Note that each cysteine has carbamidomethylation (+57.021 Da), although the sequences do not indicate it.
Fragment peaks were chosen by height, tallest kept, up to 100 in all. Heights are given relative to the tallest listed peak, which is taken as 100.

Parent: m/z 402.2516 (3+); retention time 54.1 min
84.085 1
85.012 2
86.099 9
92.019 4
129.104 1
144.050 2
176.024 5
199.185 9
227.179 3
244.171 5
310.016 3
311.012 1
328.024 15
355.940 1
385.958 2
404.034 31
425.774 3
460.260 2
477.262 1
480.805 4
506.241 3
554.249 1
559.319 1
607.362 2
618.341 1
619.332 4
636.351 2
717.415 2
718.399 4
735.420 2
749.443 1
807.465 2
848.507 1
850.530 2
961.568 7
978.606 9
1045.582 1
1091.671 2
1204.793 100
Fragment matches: imm(L/I) = 86.099, y1-H2O = 129.104, a2 = 199.185, b2 = 227.179, y2 = 244.171, y8^2+ = 425.774, b6-H2O = 618.341, b6-NH3 = 619.332, b6 = 636.351, b7 = 749.443, y8 = 850.530, y9-NH3 = 961.568, y9 = 978.606, y10 = 1091.671
Best candidate: LIQGSHLIVPK (confidence 75%); or LIQGSHIIVPK (confidence 15%)

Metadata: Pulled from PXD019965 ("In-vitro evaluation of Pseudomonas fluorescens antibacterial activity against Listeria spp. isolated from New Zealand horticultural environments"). The origin of the sample is Pseudomonas fluorescens. Cultures grown 24 h in BHI broth, pelleted; whole-cell lysates urea-denatured, cysteines alkylated with iodoacetamide, trypsin digested; nanoLC-MS/MS on TripleTOF 6600 with information-dependent acquisition, ProteinPilot search against UniProt P. fluorescens. Experimental condition: material: cells; medium: BHI broth; time: 24 h growth; extract: whole-cell lysate, tryptic digest. Digestion protease: trypsin. What were the spectra measured on? TripleTOF 6600.